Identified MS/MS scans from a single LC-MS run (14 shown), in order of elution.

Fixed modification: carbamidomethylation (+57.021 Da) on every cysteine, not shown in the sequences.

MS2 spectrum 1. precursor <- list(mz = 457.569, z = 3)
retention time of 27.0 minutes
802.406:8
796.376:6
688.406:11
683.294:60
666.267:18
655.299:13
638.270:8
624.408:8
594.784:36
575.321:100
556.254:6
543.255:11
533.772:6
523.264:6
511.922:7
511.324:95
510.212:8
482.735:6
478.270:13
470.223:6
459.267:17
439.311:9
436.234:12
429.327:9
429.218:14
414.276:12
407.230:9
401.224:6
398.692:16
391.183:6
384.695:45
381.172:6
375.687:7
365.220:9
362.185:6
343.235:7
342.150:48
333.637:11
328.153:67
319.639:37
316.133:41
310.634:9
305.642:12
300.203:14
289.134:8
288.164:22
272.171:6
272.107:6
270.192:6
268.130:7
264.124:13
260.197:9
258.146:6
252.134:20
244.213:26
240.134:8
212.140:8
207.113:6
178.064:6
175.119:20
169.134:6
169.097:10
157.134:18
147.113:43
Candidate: CKEQHLPAM[Oxidation]IK - high
Chemical formula: C58H99N17O17S2 | Calculated monoisotopic mass: 1369.6846 Da | Bonds covered: 7 of 10 | From protein: Ribosomal protein L10, putative (EHI_044810, C4LTA0)
Fragment assignments:
y5: 575.321
y5-CH4SO: 511.324
b5: 683.294
b5++: 342.150
y1: 147.113
int. PAM[Oxidation]: 316.133
y5++: 288.164
b5-NH3: 666.267
b6++: 398.692
int. LPAM[Oxidation]: 429.218
a5: 655.299
y4: 478.270
p-CH4SO+++: 436.234
y6: 688.406
b5-NH3++: 333.637
y2: 260.197
y3: 407.230
b2: 289.134
y6-CH4SO: 624.408
y3-CH4SO: 343.235
b6: 796.376
b9++: 556.254
b8++: 482.735
b2-NH3: 272.107
int. KEQH: 523.264

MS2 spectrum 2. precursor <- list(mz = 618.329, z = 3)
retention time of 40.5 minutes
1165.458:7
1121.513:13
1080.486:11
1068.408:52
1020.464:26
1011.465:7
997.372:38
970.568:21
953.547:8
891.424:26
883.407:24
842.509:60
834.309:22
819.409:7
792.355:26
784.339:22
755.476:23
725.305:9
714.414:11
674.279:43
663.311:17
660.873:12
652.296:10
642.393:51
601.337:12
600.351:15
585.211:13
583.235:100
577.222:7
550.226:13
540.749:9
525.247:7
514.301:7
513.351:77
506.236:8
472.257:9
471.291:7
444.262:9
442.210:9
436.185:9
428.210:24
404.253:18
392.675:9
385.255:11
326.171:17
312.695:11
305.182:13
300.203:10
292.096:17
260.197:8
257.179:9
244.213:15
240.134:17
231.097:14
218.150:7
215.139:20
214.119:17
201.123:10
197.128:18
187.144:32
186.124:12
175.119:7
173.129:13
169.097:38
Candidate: SGM[Oxidation]LQHNVQSIEPLRK - high
Chemical formula: C78H133N25O25S | Calculated monoisotopic mass: 1851.9625 Da | Bonds covered: 8 of 15 | From protein: Adapter-related protein complex 3 (AP-3) subunit, putative (EHI_083430, B1N424)
Fragment assignments:
y4: 513.351
y7: 842.509
y5: 642.393
b8: 883.407
y6: 755.476
b7: 784.339
y8: 970.568
b3: 292.096
y11++: 660.873
y5-H2O++: 312.695
b10-H2O: 1080.486
y4++: 257.179
b7++: 392.675
b8++: 442.210
b10-H2O++: 540.749
b9++: 506.236
y8-NH3: 953.547
b8-CH4SO: 819.409
b9: 1011.465
Another precursor seems to contribute: ITEVELNCEK (2+, m/z 617.80): b2 215.139, y3 436.185, y4 550.226, y5 663.311, y6 792.355, y7 891.424, y8 1020.464, y9 1121.513

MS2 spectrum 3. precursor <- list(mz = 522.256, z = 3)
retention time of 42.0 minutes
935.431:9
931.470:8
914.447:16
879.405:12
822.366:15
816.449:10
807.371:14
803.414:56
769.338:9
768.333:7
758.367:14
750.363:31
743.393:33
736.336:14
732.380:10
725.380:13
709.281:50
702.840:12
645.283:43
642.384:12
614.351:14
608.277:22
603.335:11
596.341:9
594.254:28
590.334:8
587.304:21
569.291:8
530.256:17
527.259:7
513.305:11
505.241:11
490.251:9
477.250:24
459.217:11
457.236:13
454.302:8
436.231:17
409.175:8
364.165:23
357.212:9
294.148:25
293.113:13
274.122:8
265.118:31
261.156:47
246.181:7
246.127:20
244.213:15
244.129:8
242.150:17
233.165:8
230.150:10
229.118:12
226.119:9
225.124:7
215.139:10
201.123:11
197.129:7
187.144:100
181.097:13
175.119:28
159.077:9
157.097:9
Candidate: GVKLDTELDANDM[Oxidation]K - high
Chemical formula: C64H109N17O26S | Calculated monoisotopic mass: 1563.7450 Da | Bonds covered: 8 of 13
Fragment assignments:
y6: 709.281
y6-CH4SO: 645.283
b7: 743.393
y5: 594.254
y2: 294.148
b9-H2O++: 477.250
y5-CH4SO: 530.256
y7: 822.366
y7-CH4SO: 758.367
b6: 614.351
b7-H2O: 725.380
b5: 513.305
y4-CH4SO: 459.217
y2-CH4SO: 230.150
b6-H2O: 596.341
int. KLD: 357.212
b2: 157.097
y3: 409.175
Another precursor seems to contribute: IQAELDEVK (2+, m/z 522.78): b2 242.150, y2 246.181, y4 490.251, y5 603.335, y6 732.380, y7 803.414, y8 931.470

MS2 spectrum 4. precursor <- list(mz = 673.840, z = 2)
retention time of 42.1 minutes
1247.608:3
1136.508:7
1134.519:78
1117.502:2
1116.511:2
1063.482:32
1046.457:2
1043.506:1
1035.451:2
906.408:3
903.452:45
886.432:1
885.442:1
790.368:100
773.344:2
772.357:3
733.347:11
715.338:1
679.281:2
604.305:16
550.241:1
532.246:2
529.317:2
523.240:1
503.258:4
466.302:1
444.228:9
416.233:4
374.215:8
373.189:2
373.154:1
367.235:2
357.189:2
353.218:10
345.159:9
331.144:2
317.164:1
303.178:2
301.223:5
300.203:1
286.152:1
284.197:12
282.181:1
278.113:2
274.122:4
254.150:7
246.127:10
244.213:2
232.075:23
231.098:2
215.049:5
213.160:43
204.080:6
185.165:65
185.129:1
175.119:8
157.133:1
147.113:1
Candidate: VIACIGETEAQR - high
Chemical formula: C55H95N17O20S | Calculated monoisotopic mass: 1345.6660 Da | Bonds covered: 11 of 11 | From protein: Triosephosphate isomerase (TPI, O02611)
Fragment assignments:
y7: 790.368
y10: 1134.519
a2: 185.165
y8: 903.452
b2: 213.160
y9: 1063.482
int. AC: 232.075
y5: 604.305
b3: 284.197
y6: 733.347
int. CI-CO: 246.127
int. IAC: 345.159
b4: 444.228
y1: 175.119
y3: 374.215
int. AC-CO: 204.080
a4: 416.233
int. CI: 274.122
y4: 503.258
y7-H2O: 772.357
y11: 1247.608
y7-NH3: 773.344
y9++: 532.246
int. CIG: 331.144
y10-NH3: 1117.502
y9-NH3: 1046.457
y2: 303.178
int. ET: 231.098
y10-H2O: 1116.511
y3-NH3: 357.189
y2-NH3: 286.152
y8-NH3: 886.432
y8-H2O: 885.442
int. IA: 185.129
y9-H2O++: 523.240
y6-H2O: 715.338
int. IA-CO: 157.133

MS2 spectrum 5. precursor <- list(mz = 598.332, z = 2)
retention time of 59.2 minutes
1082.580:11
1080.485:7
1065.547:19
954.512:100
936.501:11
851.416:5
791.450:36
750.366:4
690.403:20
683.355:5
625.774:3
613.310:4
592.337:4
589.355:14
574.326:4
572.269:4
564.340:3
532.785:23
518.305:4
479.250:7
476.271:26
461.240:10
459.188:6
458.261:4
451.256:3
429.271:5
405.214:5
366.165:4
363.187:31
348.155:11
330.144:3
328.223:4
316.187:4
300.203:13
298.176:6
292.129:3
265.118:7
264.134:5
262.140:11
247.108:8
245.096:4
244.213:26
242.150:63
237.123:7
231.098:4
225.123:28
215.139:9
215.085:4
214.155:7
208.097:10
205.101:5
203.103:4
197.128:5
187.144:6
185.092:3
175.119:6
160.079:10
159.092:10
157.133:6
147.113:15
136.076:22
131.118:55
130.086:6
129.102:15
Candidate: IQYTTLLTDK - high
Chemical formula: C54H90N12O18 | Calculated monoisotopic mass: 1194.6496 Da | Bonds covered: 9 of 9 | From protein: protein disulfide-isomerase (EHI_133970, C4M1M6)
Fragment assignments:
y8: 954.512
b2: 242.150
y7: 791.450
y3: 363.187
b2-NH3: 225.123
y4: 476.271
y9-H2O++: 532.785
immonium Y: 136.076
y6: 690.403
y9-NH3: 1065.547
y1-H2O: 129.102
y1: 147.113
y5: 589.355
y9: 1082.580
int. YTT-H2O: 348.155
y2: 262.140
y8-H2O: 936.501
int. TL: 215.139
int. YT-H2O: 247.108
int. YT-CO: 237.123
int. YTTL: 479.250
a2: 214.155
int. YT: 265.118
int. TTL-H2O: 298.176
y1-NH3: 130.086
int. TL-CO: 187.144
int. TTLL: 429.271
int. QY-CO: 264.134
int. TL-H2O: 197.128
b3: 405.214
int. TT: 203.103
int. TLL: 328.223
int. YTT: 366.165
int. TTL: 316.187
y4-H2O: 458.261
int. TT-H2O: 185.092
int. QY: 292.129
Another precursor seems to contribute: MTEYWNDTHQYFR (3+, m/z 597.59): y1 175.119, y4 613.310, y5 750.366, y6 851.416, y8 1080.485

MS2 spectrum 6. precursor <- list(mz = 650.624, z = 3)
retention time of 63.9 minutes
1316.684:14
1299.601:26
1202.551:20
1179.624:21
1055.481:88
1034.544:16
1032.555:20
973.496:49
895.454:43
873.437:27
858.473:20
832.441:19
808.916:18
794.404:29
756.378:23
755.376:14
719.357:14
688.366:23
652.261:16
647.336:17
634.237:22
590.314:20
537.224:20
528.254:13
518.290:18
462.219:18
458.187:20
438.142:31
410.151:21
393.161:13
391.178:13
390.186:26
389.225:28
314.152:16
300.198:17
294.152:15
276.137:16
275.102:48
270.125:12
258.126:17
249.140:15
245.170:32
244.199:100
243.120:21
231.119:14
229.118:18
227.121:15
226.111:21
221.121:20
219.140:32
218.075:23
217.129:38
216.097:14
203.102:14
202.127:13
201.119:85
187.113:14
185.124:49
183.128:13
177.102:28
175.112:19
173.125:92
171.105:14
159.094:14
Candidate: CGGYVNPFCTFEEGGKK - high
Chemical formula: C85H124N22O27S2 | Calculated monoisotopic mass: 1948.8448 Da | Bonds covered: 8 of 16 | From protein: Protein transport protein Sec24, putative (EHI_048310, A0A8U0WPL7)
Fragment assignments:
y9: 1055.481
y8: 895.454
b4: 438.142
y7: 794.404
y11: 1299.601
a4: 410.151
y10: 1202.551
y5: 518.290
y6: 647.336

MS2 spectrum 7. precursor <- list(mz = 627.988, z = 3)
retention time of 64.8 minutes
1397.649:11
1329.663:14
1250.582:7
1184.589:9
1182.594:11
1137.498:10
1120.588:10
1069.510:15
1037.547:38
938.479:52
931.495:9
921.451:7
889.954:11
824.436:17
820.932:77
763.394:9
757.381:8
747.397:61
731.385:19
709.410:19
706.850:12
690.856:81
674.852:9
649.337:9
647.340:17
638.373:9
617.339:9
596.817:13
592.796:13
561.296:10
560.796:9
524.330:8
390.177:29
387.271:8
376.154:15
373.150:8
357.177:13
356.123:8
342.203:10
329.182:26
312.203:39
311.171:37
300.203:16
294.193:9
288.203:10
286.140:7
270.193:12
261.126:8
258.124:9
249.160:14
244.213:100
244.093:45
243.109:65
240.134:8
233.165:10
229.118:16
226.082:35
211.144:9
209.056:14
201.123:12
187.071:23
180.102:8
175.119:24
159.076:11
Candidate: ADGIIDLM[Oxidation]VNDANHVLR - high
Chemical formula: C79H132N24O27S | Calculated monoisotopic mass: 1880.9414 Da | Bonds covered: 15 of 16 | From protein: Uncharacterized protein (EHI_049680, C4LUG9)
Fragment assignments:
y8: 938.479
b3: 244.093
y9: 1037.547
b3-H2O: 226.082
a4: 329.182
y1: 175.119
b2: 187.071
y6: 709.410
y7: 824.436
int. DLM[Oxidation]: 376.154
b4: 357.177
y10++: 592.796
y2-H2O: 270.193
y12++: 706.850
a2: 159.076
y10-CH4SO++ isotope: 561.296
y10-CH4SO: 1120.588
y2: 288.203
int. IID: 342.203
y10: 1184.589
y10-CH4SO++: 560.796
y13++: 763.394
y12-CH4SO++: 674.852
y5: 638.373
y11-CH4SO++: 617.339
y11++: 649.337
y4: 524.330
y3: 387.271
int. DGI: 286.140
y8-NH3: 921.451

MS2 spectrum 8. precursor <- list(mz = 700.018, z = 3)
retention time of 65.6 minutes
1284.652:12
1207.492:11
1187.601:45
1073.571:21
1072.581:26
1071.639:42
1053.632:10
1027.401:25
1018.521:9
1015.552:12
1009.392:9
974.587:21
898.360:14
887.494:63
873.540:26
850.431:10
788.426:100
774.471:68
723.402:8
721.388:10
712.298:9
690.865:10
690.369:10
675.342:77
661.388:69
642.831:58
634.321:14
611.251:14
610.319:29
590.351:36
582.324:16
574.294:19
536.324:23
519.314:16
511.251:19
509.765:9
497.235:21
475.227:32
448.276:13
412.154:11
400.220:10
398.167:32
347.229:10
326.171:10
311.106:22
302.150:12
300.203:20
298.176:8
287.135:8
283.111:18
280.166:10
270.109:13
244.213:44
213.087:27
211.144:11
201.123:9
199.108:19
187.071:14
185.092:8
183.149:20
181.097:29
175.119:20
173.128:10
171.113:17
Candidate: M[Oxidation]YTAQTGEEPTVLAAATSIK - high
Chemical formula: C90H148N22O33S | Calculated monoisotopic mass: 2097.0300 Da | Bonds covered: 14 of 19 | From protein: proteasome endopeptidase complex (EHI_024470, C4M0I9)
Fragment assignments:
y7: 661.388
y8: 774.471
y11: 1071.639
y6: 590.351
y9: 873.540
b9: 1027.401
y11++: 536.324
b2: 311.106
y10: 974.587
a2: 283.111
y5: 519.314
b5: 611.251
b8: 898.360
y4: 448.276
b3: 412.154
b11-H2O: 1207.492
int. PTV-H2O: 280.166
y11-H2O: 1053.632
y3: 347.229
b9-H2O: 1009.392
b6: 712.298
int. QTG: 287.135
int. PTV: 298.176

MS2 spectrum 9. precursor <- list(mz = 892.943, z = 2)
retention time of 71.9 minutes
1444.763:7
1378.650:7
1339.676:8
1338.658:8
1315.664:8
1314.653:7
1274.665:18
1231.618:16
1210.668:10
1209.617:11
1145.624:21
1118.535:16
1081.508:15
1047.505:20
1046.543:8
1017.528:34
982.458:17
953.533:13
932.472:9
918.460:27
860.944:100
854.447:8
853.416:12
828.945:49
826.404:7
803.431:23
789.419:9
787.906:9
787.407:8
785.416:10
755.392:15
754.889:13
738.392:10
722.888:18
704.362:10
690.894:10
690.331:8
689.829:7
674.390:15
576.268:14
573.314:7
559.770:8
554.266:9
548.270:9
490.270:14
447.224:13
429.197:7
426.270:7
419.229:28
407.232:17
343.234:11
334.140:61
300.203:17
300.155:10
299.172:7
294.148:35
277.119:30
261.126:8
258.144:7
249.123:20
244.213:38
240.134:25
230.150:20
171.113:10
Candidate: FEGLEKVEDALM[Oxidation]LM[Oxidation]K - high
Chemical formula: C78H129N17O26S2 | Calculated monoisotopic mass: 1783.8736 Da | Bonds covered: 12 of 14 | From protein: NADP-dependent isopropanol dehydrogenase (ADH1, P35630)
Fragment assignments:
p-CH4SO++: 860.944
b3: 334.140
y2: 294.148
y9-CH4SO: 1017.528
b2: 277.119
a4: 419.229
y8-CH4SO: 918.460
b7: 803.431
y10-CH4SO: 1145.624
y2-CH4SO: 230.150
a2: 249.123
b9: 1047.505
y13-CH4SO++: 722.888
y11-CH4SO: 1274.665
y3: 407.232
y8: 982.458
b10: 1118.535
b11: 1231.618
y6-CH4SO: 674.390
y13++ isotope: 755.392
y4-CH4SO: 490.270
b5: 576.268
b4: 447.224
y13++: 754.889
y7: 853.416
y3-CH4SO: 343.234
y10: 1209.617
int. EGL: 300.155
y6: 738.392
b7-H2O: 785.416
b6: 704.362
b8: 932.472
y4: 554.266
y7-CH4SO: 789.419
a5: 548.270
b10++: 559.770
b12++ isotope: 690.331
y11: 1338.658
b12-CH4SO isotope: 1315.664
b12: 1378.650
y13-CH4SO: 1444.763
b12++: 689.829
b12-CH4SO: 1314.653
int. EGLE: 429.197

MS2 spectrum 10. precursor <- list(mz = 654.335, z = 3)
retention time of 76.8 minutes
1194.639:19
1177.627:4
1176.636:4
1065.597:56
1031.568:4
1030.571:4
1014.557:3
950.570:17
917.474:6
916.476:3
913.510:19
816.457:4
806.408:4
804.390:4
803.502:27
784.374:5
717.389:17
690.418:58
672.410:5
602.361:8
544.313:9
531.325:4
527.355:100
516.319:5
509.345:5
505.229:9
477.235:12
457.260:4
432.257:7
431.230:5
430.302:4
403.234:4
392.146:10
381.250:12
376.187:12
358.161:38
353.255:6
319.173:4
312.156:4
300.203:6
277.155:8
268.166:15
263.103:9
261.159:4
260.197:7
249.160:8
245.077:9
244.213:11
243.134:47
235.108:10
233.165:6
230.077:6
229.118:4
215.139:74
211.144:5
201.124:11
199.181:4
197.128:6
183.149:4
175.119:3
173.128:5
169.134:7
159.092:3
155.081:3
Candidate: ISDEEPLYTPVDAVLSGR - fairly high
Chemical formula: C86H137N21O31 | Calculated monoisotopic mass: 1959.9789 Da | Bonds covered: 11 of 17
Fragment assignments:
y9: 913.510
y7: 717.389
b2: 201.124
y6: 602.361
y4: 432.257
b7: 784.374
a2: 173.128
y3: 319.173
y11: 1177.627
y9++: 457.260
y5: 531.325
y8: 816.457
y1: 175.119
y10: 1014.557
Another precursor seems to contribute: IEDFIYPGLLK (2+, m/z 654.37): b2 243.134, y2 260.197, b3 358.161, y4 430.302, b4 505.229, y5 527.355, y6 690.418, y7 803.502, y8 950.570, y9 1065.597, y10 1194.639

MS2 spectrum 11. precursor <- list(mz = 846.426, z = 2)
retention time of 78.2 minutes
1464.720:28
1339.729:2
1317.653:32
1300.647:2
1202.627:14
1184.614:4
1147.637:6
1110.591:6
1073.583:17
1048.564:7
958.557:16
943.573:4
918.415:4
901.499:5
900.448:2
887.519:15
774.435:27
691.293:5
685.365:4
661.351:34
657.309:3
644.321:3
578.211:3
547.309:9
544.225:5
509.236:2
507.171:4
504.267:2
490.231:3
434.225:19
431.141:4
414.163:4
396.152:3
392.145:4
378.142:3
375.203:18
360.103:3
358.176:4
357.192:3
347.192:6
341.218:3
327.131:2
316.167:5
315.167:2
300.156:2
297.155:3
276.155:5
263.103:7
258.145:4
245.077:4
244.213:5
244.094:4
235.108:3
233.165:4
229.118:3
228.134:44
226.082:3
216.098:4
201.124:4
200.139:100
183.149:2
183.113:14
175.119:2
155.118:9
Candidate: NLFDEDALINLSAEK - high
Chemical formula: C74H118N18O27 | Calculated monoisotopic mass: 1690.8414 Da | Bonds covered: 12 of 14
Fragment assignments:
a2: 200.139
b2: 228.134
y6: 661.351
y12: 1317.653
y13: 1464.720
y7: 774.435
y4: 434.225
b3: 375.203
y10: 1073.583
y9: 958.557
y8: 887.519
y11: 1202.627
int. LS-H2O: 183.113
y5: 547.309
int. FD: 263.103
y3: 347.192
y2: 276.155
int. DEDA: 431.141
int. FDED: 507.171
y2-H2O: 258.145
int. FDE: 392.145
int. DE: 245.077
b8: 918.415
int. LS: 201.124
b3-NH3: 358.176
y11-H2O: 1184.614
int. FD-CO: 235.108
int. NLS-H2O: 297.155
int. LIN: 341.218
y6-NH3: 644.321
int. DED: 360.103
b3-H2O: 357.192
b4: 490.231
int. NLS: 315.167
int. DAL: 300.156

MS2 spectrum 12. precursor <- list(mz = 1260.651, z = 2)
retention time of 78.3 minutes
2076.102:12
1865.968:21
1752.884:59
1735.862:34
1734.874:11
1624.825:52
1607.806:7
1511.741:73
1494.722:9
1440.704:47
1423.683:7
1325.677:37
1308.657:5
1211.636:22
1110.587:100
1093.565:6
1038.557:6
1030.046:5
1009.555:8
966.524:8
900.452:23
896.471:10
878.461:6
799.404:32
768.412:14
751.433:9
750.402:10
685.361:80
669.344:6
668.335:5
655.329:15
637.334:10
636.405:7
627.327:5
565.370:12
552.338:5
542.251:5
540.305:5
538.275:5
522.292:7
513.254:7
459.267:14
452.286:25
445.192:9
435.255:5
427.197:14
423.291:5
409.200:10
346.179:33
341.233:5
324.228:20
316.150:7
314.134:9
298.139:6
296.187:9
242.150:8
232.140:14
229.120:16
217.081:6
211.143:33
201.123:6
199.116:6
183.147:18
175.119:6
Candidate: VESEPLIQLADNTPLTNPEINGR - high
Chemical formula: C108H178N30O39 | Calculated monoisotopic mass: 2519.2867 Da | Bonds covered: 18 of 22
Fragment assignments:
y10: 1110.587
y6: 685.361
y14: 1511.741
y16: 1752.884
y15: 1624.825
y13: 1440.704
y12: 1325.677
y16-NH3: 1735.862
int. PL: 211.143
y3: 346.179
y7: 799.404
int. PLIQ: 452.286
y8: 900.452
y11: 1211.636
y17: 1865.968
int. PLI: 324.228
int. PL-CO: 183.147
b2: 229.120
b6: 655.329
y4: 459.267
y2: 232.140
b7: 768.412
y19: 2076.102
int. PLIQL: 565.370
y16-H2O: 1734.874
b8: 896.471
b7-H2O: 750.402
int. SEP: 314.134
y14-NH3: 1494.722
b4: 445.192
int. IQ: 242.150
b9: 1009.555
int. PLIQLA: 636.405
y15-NH3: 1607.806
b3: 316.150
y13-NH3: 1423.683
a2: 201.123
y1: 175.119
y19++: 1038.557
int. ES: 217.081
y10-NH3: 1093.565
b8-H2O: 878.461
b3-H2O: 298.139
y19-NH3++: 1030.046
y12-NH3: 1308.657
y6-NH3: 668.335

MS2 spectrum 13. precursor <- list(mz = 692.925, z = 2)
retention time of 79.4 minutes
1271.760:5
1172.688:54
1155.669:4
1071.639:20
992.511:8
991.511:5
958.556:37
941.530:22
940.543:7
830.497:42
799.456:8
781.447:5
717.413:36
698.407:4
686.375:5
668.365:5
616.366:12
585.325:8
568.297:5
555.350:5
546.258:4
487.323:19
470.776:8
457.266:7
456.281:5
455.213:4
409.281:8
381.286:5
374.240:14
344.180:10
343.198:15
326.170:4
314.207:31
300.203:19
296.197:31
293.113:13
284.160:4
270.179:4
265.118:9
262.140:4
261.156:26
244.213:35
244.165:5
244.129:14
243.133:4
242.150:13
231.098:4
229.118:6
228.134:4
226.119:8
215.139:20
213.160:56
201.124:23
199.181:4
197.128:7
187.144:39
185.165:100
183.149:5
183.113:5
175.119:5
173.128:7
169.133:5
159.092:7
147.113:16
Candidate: IVTLQLTELLNK - high
Chemical formula: C63H113N15O19 | Calculated monoisotopic mass: 1383.8337 Da | Bonds covered: 11 of 11 | From protein: Uncharacterized protein (EHI_035430, C4LXX4)
Fragment assignments:
a2: 185.165
b2: 213.160
y10: 1172.688
y7: 830.497
int. TL-CO: 187.144
y8: 958.556
y6: 717.413
b3: 314.207
b3-H2O: 296.197
y2: 261.156
int. VT: 201.124
y8-NH3: 941.530
int. TL: 215.139
y9: 1071.639
y4: 487.323
y1: 147.113
int. TLQ: 343.198
y2-NH3: 244.129
y3: 374.240
int. LQ: 242.150
y5: 616.366
int. LTE: 344.180
y8-H2O++: 470.776
b4-H2O: 409.281
int. LTEL: 457.266
int. TL-H2O: 197.128
int. VT-CO: 173.128
y8-H2O: 940.543
int. TLQL: 456.281
y11: 1271.760
int. VT-H2O: 183.113
b5: 555.350
int. TE: 231.098
int. LN: 228.134
int. LTE-H2O: 326.170
y10-NH3: 1155.669
int. EL: 243.133

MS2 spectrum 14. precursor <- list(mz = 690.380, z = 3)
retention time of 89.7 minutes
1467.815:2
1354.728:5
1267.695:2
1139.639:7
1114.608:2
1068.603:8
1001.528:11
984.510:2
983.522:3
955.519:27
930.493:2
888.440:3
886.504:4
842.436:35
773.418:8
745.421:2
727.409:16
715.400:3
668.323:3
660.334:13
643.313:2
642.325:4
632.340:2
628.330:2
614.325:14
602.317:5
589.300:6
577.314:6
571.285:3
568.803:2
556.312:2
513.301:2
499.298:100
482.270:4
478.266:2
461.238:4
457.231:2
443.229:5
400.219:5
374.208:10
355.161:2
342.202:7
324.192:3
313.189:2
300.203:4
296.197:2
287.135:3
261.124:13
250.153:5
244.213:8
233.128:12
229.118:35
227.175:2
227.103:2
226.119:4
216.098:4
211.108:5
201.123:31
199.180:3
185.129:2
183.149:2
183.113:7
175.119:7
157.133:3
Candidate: EVIPYLSQALLDLDPQVR - high
Chemical formula: C94H153N23O29 | Calculated monoisotopic mass: 2068.1205 Da | Bonds covered: 13 of 17 | From protein: HEAT repeat domain containing protein (EHI_069480, C4LWN6)
Fragment assignments:
y4: 499.298
y7: 842.436
b2: 229.118
a2: 201.123
y8: 955.519
y6: 727.409
y5: 614.325
int. PY: 261.124
int. PYLSQA: 660.334
int. PY-CO: 233.128
b9: 1001.528
int. IPY: 374.208
y9: 1068.603
b3: 342.202
y10: 1139.639
y1: 175.119
int. PYLSQ: 589.300
int. LSQA: 400.219
y4++: 250.153
b2-H2O: 211.108
b5: 602.317
y12: 1354.728
y4-NH3: 482.270
int. PYLS: 461.238
int. SQ: 216.098
int. PQ: 226.119
int. SQA: 287.135
b3-H2O: 324.192
int. LL-CO: 199.180
b9-H2O: 983.522
b6: 715.400
int. AL-CO: 157.133
int. QAL: 313.189
y8++: 478.266
b9-NH3: 984.510
b8: 930.493
int. LL: 227.175
y11: 1267.695
y13: 1467.815
int. LDLD: 457.231
b10: 1114.608
int. AL: 185.129

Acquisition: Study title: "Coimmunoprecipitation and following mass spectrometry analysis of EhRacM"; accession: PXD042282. The sample is from Entamoeba histolytica HM-1:IMSS. The study asks which proteins bind the Rho small GTPase EhRacM, a negative regulator of macropinocytosis in Entamoeba histolytica. HA-tagged EhRacM and an empty HA vector (mock) were expressed in trophozoites, crosslinked, and immunoprecipitated with anti-HA. Three independent co-IP pairs were analysed by shotgun proteomics. The sample: strain: HM-1:IMSS; material: trophozoites; genotype: empty vector (pEhEx-HA mock); treatment: DSP crosslinking; medium: BIS medium; extract: anti-HA co-immunoprecipitation eluate. The digesting enzyme was trypsin. Which instrument? Orbitrap Fusion Lumos.